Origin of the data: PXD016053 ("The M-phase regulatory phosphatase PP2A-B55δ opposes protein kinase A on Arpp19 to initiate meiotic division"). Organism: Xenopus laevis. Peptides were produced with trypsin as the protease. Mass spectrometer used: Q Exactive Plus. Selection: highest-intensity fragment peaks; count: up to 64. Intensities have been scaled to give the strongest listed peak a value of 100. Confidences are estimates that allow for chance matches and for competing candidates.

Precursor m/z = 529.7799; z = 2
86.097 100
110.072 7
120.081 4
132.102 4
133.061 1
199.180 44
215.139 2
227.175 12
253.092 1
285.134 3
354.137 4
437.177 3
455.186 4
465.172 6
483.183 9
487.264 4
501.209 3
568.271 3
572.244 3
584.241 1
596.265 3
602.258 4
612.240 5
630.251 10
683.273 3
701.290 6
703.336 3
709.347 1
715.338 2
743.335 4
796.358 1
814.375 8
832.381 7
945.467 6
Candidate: ILETDHFAL - 0.99
Chemical formula: C49H75N11O15 | Calculated monoisotopic mass: 1057.5444 Da | Bonds covered: 6 of 8 | Termini: one end was not made by the enzyme
Peak labels:
mz,ion
132.102,y1
487.264,y4
703.336,y6
832.381,y7
945.467,y8
227.175,b2
709.347,b6
814.375,y7-H2O
199.180,a2
253.092,DH internal
285.134,HF internal
354.137,TDH internal
483.183,ETDH internal
501.209,TDHF internal
86.097,imm(L/I)
110.072,imm(H)
120.081,imm(F)